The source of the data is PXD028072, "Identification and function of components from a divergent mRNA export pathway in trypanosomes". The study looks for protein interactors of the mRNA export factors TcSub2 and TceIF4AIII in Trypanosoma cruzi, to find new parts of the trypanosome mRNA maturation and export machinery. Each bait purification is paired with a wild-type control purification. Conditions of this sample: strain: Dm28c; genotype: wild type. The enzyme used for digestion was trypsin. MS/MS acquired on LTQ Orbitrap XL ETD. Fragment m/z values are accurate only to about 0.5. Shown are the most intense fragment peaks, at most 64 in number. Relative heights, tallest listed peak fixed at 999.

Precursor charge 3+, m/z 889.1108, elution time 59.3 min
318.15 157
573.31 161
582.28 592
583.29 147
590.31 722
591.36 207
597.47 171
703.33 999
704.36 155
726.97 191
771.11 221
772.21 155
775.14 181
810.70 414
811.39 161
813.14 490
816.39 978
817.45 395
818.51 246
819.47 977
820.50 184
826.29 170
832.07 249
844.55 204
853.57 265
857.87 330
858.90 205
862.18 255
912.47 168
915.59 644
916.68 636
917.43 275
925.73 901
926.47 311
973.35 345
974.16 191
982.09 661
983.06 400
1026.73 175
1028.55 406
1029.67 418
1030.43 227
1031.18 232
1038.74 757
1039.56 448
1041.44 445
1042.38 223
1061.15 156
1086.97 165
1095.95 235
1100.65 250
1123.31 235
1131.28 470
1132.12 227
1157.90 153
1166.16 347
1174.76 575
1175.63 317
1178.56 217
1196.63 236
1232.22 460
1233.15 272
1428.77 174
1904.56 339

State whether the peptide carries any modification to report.
Yes, this peptide has carbamidomethylation on C2 and carbamidomethylation on C5.

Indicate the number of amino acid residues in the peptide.
25 residues in total.

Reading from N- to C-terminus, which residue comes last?
That is lysine (K).

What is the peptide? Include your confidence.
DC[Carbamidomethyl]HVC[Carbamidomethyl]VVGNPVNTNALVLLNASNGK, almost certain, 99%

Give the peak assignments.
318.15 y3, 590.31 y6, 703.33 y7, 816.39 y8, 915.59 y9, 1028.55 y10, 1428.77 y14, 813.14 y16²⁺, 1041.44 b9, 726.97 b13²⁺, 819.47 b15²⁺, 925.73 b17²⁺, 982.09 b18²⁺, 1038.74 b19²⁺, 1095.95 b20²⁺, 1131.28 b21²⁺, 1174.76 b22²⁺, 573.31 y6-NH3, 1196.63 y12-NH3, 1029.67 b19-H2O²⁺, 591.36 y6 13C, 704.36 y7 13C, 817.45 y8 13C, 1042.38 b9 13C

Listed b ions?
b9, b13, b15, b17, b18, b19, b20, b21 and b22.